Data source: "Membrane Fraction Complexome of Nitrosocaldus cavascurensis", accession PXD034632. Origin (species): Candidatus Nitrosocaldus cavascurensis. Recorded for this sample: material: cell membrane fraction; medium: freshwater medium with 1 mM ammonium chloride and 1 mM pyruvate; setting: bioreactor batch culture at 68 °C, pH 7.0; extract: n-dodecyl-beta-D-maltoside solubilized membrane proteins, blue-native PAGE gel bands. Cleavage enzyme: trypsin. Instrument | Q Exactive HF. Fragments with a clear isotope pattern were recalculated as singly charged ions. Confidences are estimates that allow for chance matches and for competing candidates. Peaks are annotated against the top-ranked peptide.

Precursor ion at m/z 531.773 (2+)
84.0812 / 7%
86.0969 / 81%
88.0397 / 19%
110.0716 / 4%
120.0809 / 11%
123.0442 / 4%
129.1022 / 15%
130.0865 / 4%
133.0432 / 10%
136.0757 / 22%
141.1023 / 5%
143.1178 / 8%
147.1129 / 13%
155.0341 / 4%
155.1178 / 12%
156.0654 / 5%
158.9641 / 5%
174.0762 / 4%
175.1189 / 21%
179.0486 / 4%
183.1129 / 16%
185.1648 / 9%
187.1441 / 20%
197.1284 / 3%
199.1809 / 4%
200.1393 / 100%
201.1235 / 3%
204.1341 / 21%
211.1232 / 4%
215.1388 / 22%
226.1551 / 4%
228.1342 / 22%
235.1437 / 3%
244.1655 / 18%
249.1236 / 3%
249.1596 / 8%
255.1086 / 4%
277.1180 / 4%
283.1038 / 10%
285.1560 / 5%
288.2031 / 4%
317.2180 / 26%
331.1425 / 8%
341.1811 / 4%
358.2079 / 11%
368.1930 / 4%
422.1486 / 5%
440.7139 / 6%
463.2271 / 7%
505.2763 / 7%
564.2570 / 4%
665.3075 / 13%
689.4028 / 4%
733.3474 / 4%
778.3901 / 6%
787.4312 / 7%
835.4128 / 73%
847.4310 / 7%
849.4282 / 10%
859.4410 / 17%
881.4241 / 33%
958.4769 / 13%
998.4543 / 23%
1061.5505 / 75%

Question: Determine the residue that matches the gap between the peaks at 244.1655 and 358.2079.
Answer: A gap of 114.0424 fits asparagine (N), residue mass 114.0429.

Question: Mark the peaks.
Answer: {"Imm-K-NH3": 84.0812, "Imm-L/I": 86.0969, "Imm-F": 120.0809, "y1-H2O": 129.1022, "y1-NH3": 130.0865, "Imm-C(cam)": 133.0432, "y1": 147.1129, "a2": 200.1393, "y2-H2O": 226.1551, "b2": 228.1342, "y2": 244.1655, "b3": 285.1560, "int(GLC(cam))": 331.1425, "y3-NH3": 341.1811, "y3": 358.2079, "int(C(cam)FN)": 422.1486, "y4": 505.2763, "y5": 665.3075, "y6": 778.3901, "y7": 835.4128}

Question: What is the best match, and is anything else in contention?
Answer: NIGLC(cam)FNPK, 0.99

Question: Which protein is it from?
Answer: Glycosyl transferase family 2 (Modular protein) (NCAV_0576, A0A2K5AQ91), residues 268 to 276.